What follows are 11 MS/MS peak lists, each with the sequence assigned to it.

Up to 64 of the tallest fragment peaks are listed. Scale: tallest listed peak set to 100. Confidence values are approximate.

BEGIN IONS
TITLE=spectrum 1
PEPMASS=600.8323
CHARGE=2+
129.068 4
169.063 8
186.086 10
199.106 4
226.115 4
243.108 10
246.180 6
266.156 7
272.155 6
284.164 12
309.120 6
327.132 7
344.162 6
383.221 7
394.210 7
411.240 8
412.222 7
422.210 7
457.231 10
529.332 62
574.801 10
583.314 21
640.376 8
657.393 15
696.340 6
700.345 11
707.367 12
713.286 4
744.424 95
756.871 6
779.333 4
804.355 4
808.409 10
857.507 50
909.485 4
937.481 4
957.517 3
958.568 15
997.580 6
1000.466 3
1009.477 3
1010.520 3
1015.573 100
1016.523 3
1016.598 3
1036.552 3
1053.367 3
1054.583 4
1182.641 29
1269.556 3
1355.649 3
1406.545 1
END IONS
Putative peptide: GQGTISQPSVVK (99%)
Error: -0.8 ppm; Measured neutral mass: 1199.650 Da; Residues whose order the peaks leave open: G1-Q2, P8-V10, V11-K12
Matched peaks:
246.180,y2+
529.332,y5+
657.393,y6+
744.424,y7+
857.507,y8+
1015.573,y10+
186.086,b2+
243.108,b3+
169.063,b2-NH3+
327.132,b4-NH3+
937.481,b10-H2O+
1036.552,b11-H2O+

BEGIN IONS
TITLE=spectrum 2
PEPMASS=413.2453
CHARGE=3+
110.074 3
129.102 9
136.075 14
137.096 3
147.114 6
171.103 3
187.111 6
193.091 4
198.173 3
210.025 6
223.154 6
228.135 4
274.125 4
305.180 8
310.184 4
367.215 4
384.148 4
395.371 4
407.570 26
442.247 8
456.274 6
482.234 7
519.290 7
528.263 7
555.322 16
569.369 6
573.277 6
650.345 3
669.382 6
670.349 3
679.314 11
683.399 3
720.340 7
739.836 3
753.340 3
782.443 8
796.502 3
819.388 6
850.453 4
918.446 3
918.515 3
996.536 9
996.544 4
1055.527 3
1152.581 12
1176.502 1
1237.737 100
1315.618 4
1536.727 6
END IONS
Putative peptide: KLDVINLHGTK (99%)
Error: -4.0 ppm; Measured neutral mass: 1236.714 Da; Residues whose order the peaks leave open: K1-L2, D3-V4, G9-T10
Matched peaks:
147.114,y1+
305.180,y3+
442.247,y4+
555.322,y5+
782.443,y7+
996.544,y9+
456.274,b4+
569.369,b5+
683.399,b6+
796.502,b7+
129.102,y1-H2O+
407.570,prec-NH3+++
110.074,imm H

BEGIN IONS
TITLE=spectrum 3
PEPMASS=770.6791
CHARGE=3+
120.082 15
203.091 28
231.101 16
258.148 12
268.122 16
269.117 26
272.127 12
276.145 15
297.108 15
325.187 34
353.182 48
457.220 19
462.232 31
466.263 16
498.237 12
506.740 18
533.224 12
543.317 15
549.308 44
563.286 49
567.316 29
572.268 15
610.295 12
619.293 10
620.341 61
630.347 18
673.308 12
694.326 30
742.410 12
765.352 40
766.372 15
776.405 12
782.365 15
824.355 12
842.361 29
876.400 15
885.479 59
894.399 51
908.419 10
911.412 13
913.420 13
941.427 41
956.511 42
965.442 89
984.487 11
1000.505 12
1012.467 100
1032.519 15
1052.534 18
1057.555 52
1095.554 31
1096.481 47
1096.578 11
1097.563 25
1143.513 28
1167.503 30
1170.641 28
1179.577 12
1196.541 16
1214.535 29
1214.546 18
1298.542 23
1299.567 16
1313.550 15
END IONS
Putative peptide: TETASHTNVAMAMAEAMTWEK (99%)
Error: +1.2 ppm; Measured neutral mass: 2309.015 Da; Residues whose order the peaks leave open: T1-E2, T3-N8, W19-K21
Matched peaks:
462.232,y3+
563.286,y4+
694.326,y5+
765.352,y6+
894.399,y7+
965.442,y8+
1096.481,y9+
1167.503,y10+
1298.542,y11+
231.101,b2+
842.361,b8+
941.427,b9+
1012.467,b10+
506.740,b10++
1143.513,b11+
572.268,b11++
1214.546,b12+
673.308,b13++
258.148,y2-H2O+
876.400,y7-H2O+
824.355,b8-H2O+
1196.541,b12-H2O+

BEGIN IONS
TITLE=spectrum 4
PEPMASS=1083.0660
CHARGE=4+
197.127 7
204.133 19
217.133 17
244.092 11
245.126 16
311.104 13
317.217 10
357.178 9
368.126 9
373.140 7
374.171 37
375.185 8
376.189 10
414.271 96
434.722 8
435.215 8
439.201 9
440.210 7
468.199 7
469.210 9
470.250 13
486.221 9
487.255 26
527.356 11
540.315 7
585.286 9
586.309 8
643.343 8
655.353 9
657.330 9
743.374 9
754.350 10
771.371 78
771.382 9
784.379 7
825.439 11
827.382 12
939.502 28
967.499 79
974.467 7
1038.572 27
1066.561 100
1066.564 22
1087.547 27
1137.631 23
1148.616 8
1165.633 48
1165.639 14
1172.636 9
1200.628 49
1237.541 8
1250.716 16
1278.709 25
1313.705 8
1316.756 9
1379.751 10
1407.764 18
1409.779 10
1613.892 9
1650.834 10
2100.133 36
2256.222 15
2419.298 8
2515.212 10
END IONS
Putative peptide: SAIRDNNPVVVLENELM(+15.99)YGVPFELPAEAQSKDFLIPIGK (90%)
Error: -1.2 ppm; From protein: Pyruvate dehydrogenase E1 component subunit beta (PDHB, A0A8D1B2N4); Location: 190-228; Measured neutral mass: 4328.235 Da; Residues whose order the peaks leave open: S1-N6, N14-E15, L16-M17, G19-V20, P21-L24, P25-E27, A28-L34, G38-K39
Matched peaks:
204.133,y2+
317.217,y3+
414.271,y4+
527.356,y5+
1316.756,y12+
1613.892,y15+
2100.133,y19+
2256.222,y21+
2419.298,y22+
657.330,b6+
771.371,b7+
434.722,b8++
967.499,b9+
1066.564,b10+
1165.633,b11+
1278.709,b12+
1407.764,b13+
1650.834,b15+
754.350,b7-NH3+
1148.616,b11-NH3+
743.374,a7+
939.502,a9+
1038.572,a10+
1137.631,a11+
1250.716,a12+
197.127,int(PV)
217.133,int(PF-CO)
244.092,int(EN)
245.126,int(PF)
311.104,int(M(+15.99)Y)
357.178,int(LEN)
368.126,int(M(+15.99)YG)
374.171,int(PFE)
376.189,int(DFL)
486.221,int(LENE)
487.255,int(PFEL)

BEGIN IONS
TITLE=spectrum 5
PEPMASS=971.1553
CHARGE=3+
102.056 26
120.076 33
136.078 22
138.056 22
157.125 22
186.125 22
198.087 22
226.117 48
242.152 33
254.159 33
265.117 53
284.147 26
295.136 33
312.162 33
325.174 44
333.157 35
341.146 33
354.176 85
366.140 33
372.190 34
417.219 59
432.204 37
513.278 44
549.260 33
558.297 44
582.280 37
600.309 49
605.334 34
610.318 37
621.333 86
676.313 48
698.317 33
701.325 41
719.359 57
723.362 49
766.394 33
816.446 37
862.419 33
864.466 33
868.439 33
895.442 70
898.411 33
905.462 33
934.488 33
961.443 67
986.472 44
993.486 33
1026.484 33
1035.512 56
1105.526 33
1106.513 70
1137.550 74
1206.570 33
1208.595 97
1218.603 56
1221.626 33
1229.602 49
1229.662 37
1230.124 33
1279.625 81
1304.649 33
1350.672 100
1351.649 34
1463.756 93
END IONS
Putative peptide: LDPQQFLGSWYILAAASGEKDFAVER (90%)
Error: -3.8 ppm; Measured neutral mass: 2910.444 Da; Residues whose order the peaks leave open: L1-Q4, F6-L7, G8-I12, S17-G18, K20-D21, F22-V24, E25-R26
Matched peaks:
621.333,y5+
864.466,y7+
993.486,y8+
1137.550,y10+
1208.595,y11+
1279.625,y12+
1350.672,y13+
1463.756,y14+
1035.512,y19++
1229.602,y22++
582.280,b5+
1304.649,b24++
723.362,y14-H2O++
341.146,int(DPQ)
354.176,int(PQQ)
102.056,imm E
136.078,imm Y

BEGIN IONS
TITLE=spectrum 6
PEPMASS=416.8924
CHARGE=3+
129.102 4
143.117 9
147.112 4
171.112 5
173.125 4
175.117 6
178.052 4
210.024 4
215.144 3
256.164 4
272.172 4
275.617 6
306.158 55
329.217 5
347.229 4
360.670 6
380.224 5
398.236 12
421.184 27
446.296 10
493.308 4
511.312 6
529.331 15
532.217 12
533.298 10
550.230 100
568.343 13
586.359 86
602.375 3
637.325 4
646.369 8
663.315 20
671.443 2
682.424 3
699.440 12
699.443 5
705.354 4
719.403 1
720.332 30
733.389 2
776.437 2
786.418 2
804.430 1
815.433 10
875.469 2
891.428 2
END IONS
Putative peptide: KTVSIGIEDMR (99%)
Error: +0.8 ppm; Measured neutral mass: 1247.655 Da; Residues whose order the peaks leave open: K1-V3, S4-I5
Matched peaks:
175.117,y1+
306.158,y2+
421.184,y3+
550.230,y4+
275.617,y4++
663.315,y5+
720.332,y6+
360.670,y6++
329.217,b3+
529.331,b5+
586.359,b6+
699.440,b7+
532.217,y4-H2O+
398.236,b4-H2O+
256.164,b5-H2O++
568.343,b6-H2O+
671.443,a7+
143.117,int(IG-CO)
171.112,int(IG)

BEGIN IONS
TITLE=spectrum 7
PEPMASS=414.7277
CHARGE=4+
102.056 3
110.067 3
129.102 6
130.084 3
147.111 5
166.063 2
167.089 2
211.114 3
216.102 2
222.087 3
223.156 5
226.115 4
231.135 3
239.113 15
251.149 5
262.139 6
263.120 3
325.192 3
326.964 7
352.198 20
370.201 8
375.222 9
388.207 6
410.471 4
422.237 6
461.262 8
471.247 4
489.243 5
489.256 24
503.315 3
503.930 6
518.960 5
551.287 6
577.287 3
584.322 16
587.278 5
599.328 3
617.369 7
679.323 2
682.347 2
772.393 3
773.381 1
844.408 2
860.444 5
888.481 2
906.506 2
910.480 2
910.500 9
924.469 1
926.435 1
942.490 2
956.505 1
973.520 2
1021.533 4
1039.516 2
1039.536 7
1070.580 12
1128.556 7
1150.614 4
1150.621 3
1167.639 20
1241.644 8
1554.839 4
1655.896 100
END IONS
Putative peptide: THIHPPLNENKIDK (99%)
Error: +1.6 ppm; Measured neutral mass: 1654.882 Da; Residues whose order the peaks leave open: none
Matched peaks:
147.111,y1+
262.139,y2+
375.222,y3+
503.315,y4+
617.369,y5+
860.444,y7+
973.520,y8+
1070.580,y9+
1167.639,y10+
584.322,y10++
1554.839,y13+
518.960,y13+++
239.113,b2+
352.198,b3+
489.256,b4+
910.480,b8+
1039.536,b9+
577.287,b10++
503.930,b13+++
129.102,y1-H2O+
130.084,y1-NH3+
956.505,y8-NH3+
1150.614,y10-NH3+
471.247,b4-H2O+
1021.533,b9-H2O+
461.262,a4+
410.471,prec-NH3++++
223.156,int(HI-CO)
251.149,int(HI)
388.207,int(HIH)
422.237,int(PPLN)
102.056,imm E

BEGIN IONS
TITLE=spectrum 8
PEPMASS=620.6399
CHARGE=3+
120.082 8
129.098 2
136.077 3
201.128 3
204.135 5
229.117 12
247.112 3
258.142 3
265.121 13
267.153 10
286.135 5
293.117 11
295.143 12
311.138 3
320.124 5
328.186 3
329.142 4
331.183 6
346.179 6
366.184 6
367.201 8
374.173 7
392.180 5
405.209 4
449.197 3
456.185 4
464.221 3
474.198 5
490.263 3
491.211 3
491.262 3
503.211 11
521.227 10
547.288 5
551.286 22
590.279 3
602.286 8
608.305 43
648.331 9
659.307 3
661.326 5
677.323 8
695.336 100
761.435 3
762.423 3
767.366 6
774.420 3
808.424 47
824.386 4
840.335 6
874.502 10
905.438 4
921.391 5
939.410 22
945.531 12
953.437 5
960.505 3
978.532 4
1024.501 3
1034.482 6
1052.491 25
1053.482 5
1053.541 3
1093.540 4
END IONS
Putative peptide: EYVEVFDGLLSGPSYGK (99%)
Error: -0.6 ppm; Measured neutral mass: 1858.898 Da; Residues whose order the peaks leave open: E1-Y2, V5-F6, P13-S14, G16-K17
Matched peaks:
204.135,y2+
367.201,y3+
551.286,y5+
608.305,y6+
695.336,y7+
808.424,y8+
978.532,y10+
1093.540,y11+
547.288,y11++
293.117,b2+
392.180,b3+
521.227,b4+
767.366,b6+
939.410,b8+
1052.491,b9+
677.323,y7-H2O+
960.505,y10-H2O+
374.173,b3-H2O+
503.211,b4-H2O+
602.286,b5-H2O+
921.391,b8-H2O+
1034.482,b9-H2O+
265.121,a2+
1024.501,a9+
229.117,int(VE)
320.124,int(FDG)
328.186,int(VEV)
120.082,imm F
136.077,imm Y

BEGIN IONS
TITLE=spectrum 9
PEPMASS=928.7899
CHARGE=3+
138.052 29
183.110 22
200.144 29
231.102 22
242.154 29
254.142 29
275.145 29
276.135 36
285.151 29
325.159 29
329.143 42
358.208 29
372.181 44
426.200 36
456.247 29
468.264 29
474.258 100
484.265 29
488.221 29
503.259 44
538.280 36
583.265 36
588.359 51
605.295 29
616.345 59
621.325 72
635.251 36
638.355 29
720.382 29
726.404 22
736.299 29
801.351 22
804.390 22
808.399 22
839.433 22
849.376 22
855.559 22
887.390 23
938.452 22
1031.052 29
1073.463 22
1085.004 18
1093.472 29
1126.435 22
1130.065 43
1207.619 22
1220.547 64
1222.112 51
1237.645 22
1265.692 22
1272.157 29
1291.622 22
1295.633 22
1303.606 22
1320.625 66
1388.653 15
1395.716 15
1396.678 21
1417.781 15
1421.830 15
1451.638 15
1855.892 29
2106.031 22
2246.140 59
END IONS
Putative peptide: M(+15.99)KNIIPFDQM(+15.99)TIEDLNEVFPETK (90%)
Error: +2.9 ppm; Measured neutral mass: 2783.348 Da; Residues whose order the peaks leave open: M1-K2, N3-I4, P6-I12, E13-E17, P20-K23
Matched peaks:
474.258,y4+
621.325,y5+
720.382,y6+
1320.625,y11+
1085.004,y18++
276.135,b2+
503.259,b4+
616.345,b5+
456.247,y4-H2O+
1303.606,y11-NH3+
358.208,int(IPF)

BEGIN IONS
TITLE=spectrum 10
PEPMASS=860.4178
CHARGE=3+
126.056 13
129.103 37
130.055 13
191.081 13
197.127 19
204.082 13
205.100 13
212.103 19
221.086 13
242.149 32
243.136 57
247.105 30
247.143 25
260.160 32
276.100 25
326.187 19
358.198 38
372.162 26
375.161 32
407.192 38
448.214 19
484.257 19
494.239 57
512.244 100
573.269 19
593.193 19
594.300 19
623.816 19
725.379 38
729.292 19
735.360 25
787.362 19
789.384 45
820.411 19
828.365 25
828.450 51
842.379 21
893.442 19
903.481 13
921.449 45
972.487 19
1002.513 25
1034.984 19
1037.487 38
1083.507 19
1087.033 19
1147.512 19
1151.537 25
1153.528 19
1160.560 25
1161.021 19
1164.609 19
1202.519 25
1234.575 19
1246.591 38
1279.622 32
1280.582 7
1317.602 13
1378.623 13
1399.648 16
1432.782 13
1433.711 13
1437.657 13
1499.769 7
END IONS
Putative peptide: GYKYPPGGTPVEVSKDDPGEVM(+15.99)QL (90%)
Error: +2.1 ppm; From protein: Mitochondrial sheath formation associated (A0A8D0IX06); Location: 17-40; Measured neutral mass: 2578.232 Da; Residues whose order the peaks leave open: G1-Y4, P5-G8, P10-E12, K15-D17, P18-E20, Q23-L24
Matched peaks:
260.160,y2+
407.192,y3+
789.384,y7+
1147.512,y10+
1234.575,y11+
512.244,b4+
820.411,b8+
921.449,b9+
1246.591,b12+
623.816,b12++
1037.487,b20++
1087.033,b21++
1160.560,b22++
242.149,y2-H2O+
243.136,y2-NH3+
494.239,b4-H2O+
1151.537,b22-H2O++
484.257,a4+
212.103,int(PGG)

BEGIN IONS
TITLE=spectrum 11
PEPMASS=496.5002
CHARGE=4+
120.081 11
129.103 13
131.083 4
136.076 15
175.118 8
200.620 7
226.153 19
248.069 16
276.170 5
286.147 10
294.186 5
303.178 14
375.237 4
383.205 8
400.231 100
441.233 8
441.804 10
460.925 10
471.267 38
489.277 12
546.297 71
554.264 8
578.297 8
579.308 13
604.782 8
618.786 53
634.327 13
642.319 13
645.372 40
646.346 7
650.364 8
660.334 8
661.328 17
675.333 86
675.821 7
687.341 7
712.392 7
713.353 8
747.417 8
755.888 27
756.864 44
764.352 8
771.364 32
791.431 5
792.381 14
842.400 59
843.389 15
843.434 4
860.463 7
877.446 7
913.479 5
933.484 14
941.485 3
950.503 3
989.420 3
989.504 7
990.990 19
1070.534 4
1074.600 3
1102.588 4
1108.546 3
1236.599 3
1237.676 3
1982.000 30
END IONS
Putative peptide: SC(+57.02)PKPTIEHGEIYAPQR (99%)
Error: +1.9 ppm; Measured neutral mass: 1981.972 Da; Residues whose order the peaks leave open: S1-C2, P3-K4, P5-E8
Matched peaks:
175.118,y1+
303.178,y2+
400.231,y3+
200.620,y3++
471.267,y4+
634.327,y5+
747.417,y6+
933.484,y8+
1070.534,y9+
755.888,y13++
579.308,y15+++
248.069,b2+
554.264,b10++
618.786,b11++
675.333,b12++
756.864,b13++
792.381,b14++
286.147,y2-NH3+
383.205,y3-NH3+
441.233,int(PTIE)
578.297,int(PTIEH)
136.076,imm Y

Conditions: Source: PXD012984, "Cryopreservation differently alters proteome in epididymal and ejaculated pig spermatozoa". In terms of species, the sample is from Sus scrofa domesticus. Experimental condition: material: spermatozoa. The enzyme used for digestion was trypsin. Recorded on TripleTOF 5600.